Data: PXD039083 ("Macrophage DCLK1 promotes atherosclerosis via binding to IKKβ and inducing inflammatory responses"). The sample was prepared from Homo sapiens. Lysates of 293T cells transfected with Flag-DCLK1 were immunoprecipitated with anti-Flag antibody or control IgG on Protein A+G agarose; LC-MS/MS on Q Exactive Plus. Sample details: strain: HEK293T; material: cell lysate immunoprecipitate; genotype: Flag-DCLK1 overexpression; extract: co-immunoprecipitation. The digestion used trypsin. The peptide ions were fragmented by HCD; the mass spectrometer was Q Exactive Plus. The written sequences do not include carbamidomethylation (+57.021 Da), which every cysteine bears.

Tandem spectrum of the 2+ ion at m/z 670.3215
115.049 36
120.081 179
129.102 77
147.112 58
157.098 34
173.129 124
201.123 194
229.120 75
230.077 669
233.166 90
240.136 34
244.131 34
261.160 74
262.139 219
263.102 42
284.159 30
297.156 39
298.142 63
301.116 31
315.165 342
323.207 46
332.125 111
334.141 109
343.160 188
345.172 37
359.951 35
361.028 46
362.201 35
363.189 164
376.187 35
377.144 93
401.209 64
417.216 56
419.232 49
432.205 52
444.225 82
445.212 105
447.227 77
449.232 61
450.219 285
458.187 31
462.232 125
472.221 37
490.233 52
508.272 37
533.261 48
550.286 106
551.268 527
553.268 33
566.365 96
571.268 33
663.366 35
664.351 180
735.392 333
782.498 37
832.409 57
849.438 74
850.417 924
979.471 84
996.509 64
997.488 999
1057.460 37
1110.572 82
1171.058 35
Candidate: GGDLFDAITSTN[Deamidated]K, near certain
Molecular formula: C57H90N14O23; Precursor error: -1.4 ppm; Cleavages seen: 11 of 12; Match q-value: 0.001; From protein: Serine/threonine-protein kinase DCLK1 (DCLK1, O15075); Organism: Homo sapiens; Residues whose order the peaks leave open: none
Peak identities:
115.049 36 b2
120.081 179 imm. F
129.102 77 y1-H2O
147.112 58 y1
157.098 34 unassigned
173.129 124 unassigned
201.123 194 int. DL-CO
229.120 75 int. DL
230.077 669 b3
233.166 90 int. LF-CO
240.136 34 unassigned
244.131 34 y2-H2O
261.160 74 int. LF
262.139 219 y2
263.102 42 int. FD
284.159 30 unassigned
297.156 39 unassigned
298.142 63 unassigned
301.116 31 unassigned
315.165 342 a4
323.207 46 unassigned
332.125 111 unassigned
334.141 109 int. FDA
343.160 188 b4
345.172 37 y3-H2O
359.951 35 unassigned
361.028 46 unassigned
362.201 35 unassigned
363.189 164 y3
376.187 35 int. DLF
377.144 93 unassigned
401.209 64 unassigned
417.216 56 unassigned
419.232 49 unassigned
432.205 52 y4-H2O
444.225 82 unassigned
445.212 105 unassigned
447.227 77 int. LFDA
449.232 61 unassigned
450.219 285 y4
458.187 31 unassigned
462.232 125 a5
472.221 37 b5-H2O
490.233 52 b5
508.272 37 unassigned
533.261 48 y5-H2O
550.286 106 unassigned
551.268 527 y5
553.268 33 unassigned
566.365 96 unassigned
571.268 33 unassigned
663.366 35 unassigned
664.351 180 y6
735.392 333 y7
782.498 37 unassigned
832.409 57 y8-H2O
849.438 74 unassigned
850.417 924 y8
979.471 84 y9-H2O
996.509 64 unassigned
997.488 999 y9
1057.460 37 unassigned
1110.572 82 y10
1171.058 35 unassigned